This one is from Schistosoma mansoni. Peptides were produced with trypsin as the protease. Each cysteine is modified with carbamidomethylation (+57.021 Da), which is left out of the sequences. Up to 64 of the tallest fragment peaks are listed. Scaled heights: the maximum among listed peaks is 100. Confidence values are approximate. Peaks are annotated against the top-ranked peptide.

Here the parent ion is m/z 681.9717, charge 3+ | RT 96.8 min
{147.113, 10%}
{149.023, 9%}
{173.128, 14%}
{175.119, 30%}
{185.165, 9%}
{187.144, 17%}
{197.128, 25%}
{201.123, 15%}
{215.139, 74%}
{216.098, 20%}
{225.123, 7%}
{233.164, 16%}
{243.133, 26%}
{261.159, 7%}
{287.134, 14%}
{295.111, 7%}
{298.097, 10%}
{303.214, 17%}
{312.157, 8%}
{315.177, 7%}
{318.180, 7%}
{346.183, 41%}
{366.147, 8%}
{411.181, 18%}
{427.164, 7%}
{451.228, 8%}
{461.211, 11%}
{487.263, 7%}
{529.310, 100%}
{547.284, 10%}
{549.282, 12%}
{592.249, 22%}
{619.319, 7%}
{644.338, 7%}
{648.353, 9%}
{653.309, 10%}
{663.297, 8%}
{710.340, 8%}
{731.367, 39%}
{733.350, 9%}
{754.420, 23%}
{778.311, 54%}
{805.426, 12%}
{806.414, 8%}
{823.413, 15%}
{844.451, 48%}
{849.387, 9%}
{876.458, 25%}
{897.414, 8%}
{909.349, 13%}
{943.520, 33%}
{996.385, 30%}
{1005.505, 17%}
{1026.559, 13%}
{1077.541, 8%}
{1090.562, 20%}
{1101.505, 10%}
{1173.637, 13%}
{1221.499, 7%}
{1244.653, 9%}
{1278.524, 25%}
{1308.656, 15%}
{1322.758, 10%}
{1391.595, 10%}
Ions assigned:
mz,ion
175.119,y1
346.183,y3
461.211,y4
592.249,y5
778.311,y7
909.349,y8
996.385,y9
1221.499,y11
1278.524,y12
1391.595,y13
243.133,b2
653.309,b5
823.413,b7
225.123,b2-H2O
215.139,a2
411.181,internal ICH
Best hit: LEICHLGPQSMGEMDGNR
Match probability: 0.99
Modified residues: only the fixed ones; Molecular formula: C82H134N26O29S3; Error: -1.9 ppm; Cleavages seen: 11 of 17; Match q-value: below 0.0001; Neutral mass: 2042.893 Da